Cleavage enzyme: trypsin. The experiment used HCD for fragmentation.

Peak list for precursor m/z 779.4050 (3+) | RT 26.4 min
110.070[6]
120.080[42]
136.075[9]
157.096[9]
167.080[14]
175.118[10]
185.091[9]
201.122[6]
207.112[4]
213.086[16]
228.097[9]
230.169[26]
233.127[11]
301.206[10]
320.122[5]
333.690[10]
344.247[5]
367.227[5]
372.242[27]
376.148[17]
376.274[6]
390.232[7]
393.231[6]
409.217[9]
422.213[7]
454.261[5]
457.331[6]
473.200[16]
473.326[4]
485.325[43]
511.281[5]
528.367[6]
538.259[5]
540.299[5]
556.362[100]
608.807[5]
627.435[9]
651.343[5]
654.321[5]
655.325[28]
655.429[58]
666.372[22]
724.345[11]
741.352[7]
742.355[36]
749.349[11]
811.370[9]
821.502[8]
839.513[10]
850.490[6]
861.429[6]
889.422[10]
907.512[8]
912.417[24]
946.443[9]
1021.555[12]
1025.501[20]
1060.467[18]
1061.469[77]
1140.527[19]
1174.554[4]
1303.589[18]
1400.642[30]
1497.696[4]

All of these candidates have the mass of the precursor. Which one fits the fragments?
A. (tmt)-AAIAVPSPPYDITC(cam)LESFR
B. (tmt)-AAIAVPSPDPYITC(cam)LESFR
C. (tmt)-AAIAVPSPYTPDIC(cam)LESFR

(tmt)-AAIAVPSPPYDITC(cam)LESFR, choice A. The b and y ions that match come to 18 for A, 16 for B and 14 for C.

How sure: 0.99
Assignments: immonium F (120.080); immonium Y (136.075); internal PS-CO (157.096); internal PS-H2O (167.080); y1 (175.118); internal PS (185.091); tag ion (230.169); b1 (301.206); a2 (344.247); b2 (372.242); internal PYD (376.148); y3 (409.217); a3 (457.331); internal PPYD (473.200); b3 (485.325); a4 (528.367); y4 (538.259); b4 (556.362); a5 (627.435); y5 (651.343); b5 (655.429); y12²⁺ (749.349); y6 (811.370); b7-H2O (821.502); b7 (839.513); y7 (912.417); y8 (1025.501); y9 (1140.527); y10 (1303.589); y11 (1400.642); y12 (1497.696)